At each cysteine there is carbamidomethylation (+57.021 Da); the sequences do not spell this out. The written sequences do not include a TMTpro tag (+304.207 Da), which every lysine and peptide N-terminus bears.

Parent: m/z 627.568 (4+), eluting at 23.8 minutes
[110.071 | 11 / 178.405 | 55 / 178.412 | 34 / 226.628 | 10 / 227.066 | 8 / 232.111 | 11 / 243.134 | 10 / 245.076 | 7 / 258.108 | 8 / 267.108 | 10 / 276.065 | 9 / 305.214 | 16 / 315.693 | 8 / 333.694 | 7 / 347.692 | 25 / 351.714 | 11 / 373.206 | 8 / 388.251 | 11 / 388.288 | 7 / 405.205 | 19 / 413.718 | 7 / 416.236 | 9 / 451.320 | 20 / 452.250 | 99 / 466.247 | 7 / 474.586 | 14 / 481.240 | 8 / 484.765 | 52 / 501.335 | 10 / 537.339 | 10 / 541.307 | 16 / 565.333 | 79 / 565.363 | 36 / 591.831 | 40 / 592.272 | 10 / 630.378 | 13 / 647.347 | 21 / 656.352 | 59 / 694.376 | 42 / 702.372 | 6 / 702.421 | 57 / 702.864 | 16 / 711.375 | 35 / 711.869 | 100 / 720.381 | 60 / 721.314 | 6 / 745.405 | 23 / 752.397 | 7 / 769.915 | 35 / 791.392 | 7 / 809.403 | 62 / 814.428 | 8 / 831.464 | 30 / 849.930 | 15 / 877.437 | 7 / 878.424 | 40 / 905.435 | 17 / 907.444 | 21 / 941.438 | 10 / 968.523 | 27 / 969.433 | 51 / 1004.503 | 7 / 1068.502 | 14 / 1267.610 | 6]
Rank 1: M(ox)LEDCVQETIHEHNK
Match confidence: very strong, 99%
PTMs: oxidation on M1
Molecular formula: C93[13C]14H173N25[15N]4O35S2
Theoretical neutral mass: 2506.2441 Da
Intensity explained: 78%
Source protein: Integrator complex subunit 13 (INTS13, Q9NVM9)
Species: Homo sapiens
Measured neutral mass: 2506.243 Da
Residues the ladder does not order: none
What each peak is:
[110.071 | 11 "immonium H" / 178.405 | 55 "?" / 178.412 | 34 "?" / 226.628 | 10 "?" / 227.066 | 8 "int. ED-H2O" / 232.111 | 11 "?" / 243.134 | 10 "int. LE" / 245.076 | 7 "int. ED" / 258.108 | 8 "int. QE" / 267.108 | 10 "int. HE" / 276.065 | 9 "int. DC" / 305.214 | 16 "cleaved tag" / 315.693 | 8 "?" / 333.694 | 7 "?" / 347.692 | 25 "?" / 351.714 | 11 "y3^2" / 373.206 | 8 "?" / 388.251 | 11 "?" / 388.288 | 7 "?" / 405.205 | 19 "?" / 413.718 | 7 "?" / 416.236 | 9 "y4^2" / 451.320 | 20 "y1" / 452.250 | 99 "b1" / 466.247 | 7 "?" / 474.586 | 14 "?" / 481.240 | 8 "int. ETIH" / 484.765 | 52 "y5^2" / 501.335 | 10 "b2-CH4SO" / 537.339 | 10 "a2" / 541.307 | 16 "y6^2" / 565.333 | 79 "b2" / 565.363 | 36 "y2" / 591.831 | 40 "y7^2" / 592.272 | 10 "?" / 630.378 | 13 "b3-CH4SO" / 647.347 | 21 "y8-H2O^2" / 656.352 | 59 "y8^2" / 694.376 | 42 "b3" / 702.372 | 6 "?" / 702.421 | 57 "y3" / 702.864 | 16 "?" / 711.375 | 35 "y9-H2O^2" / 711.869 | 100 "y9-NH3^2" / 720.381 | 60 "y9^2" / 721.314 | 6 "?" / 745.405 | 23 "b4-CH4SO" / 752.397 | 7 "?" / 769.915 | 35 "y10^2" / 791.392 | 7 "b4-H2O" / 809.403 | 62 "b4" / 814.428 | 8 "?" / 831.464 | 30 "y4" / 849.930 | 15 "y11^2" / 877.437 | 7 "?" / 878.424 | 40 "?" / 905.435 | 17 "b5-CH4SO" / 907.444 | 21 "y12^2" / 941.438 | 10 "a5" / 968.523 | 27 "y5" / 969.433 | 51 "b5" / 1004.503 | 7 "b6-CH4SO" / 1068.502 | 14 "b6" / 1267.610 | 6 "?"]

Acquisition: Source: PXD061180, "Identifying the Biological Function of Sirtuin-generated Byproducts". The sample was obtained from Homo sapiens. Sample conditions: strain: HCT116; material: cell lysate; extract: soluble fraction after 48-58 °C heat gradient; multiplexed treatments: water control, O-acetyl-ADP-ribose, ADP-ribose, nicotinamide, NAD, AMP (1 mM each). The digesting enzyme was trypsin. For these measurements the instrument was Orbitrap Fusion Lumos and fragmentation was done by HCD.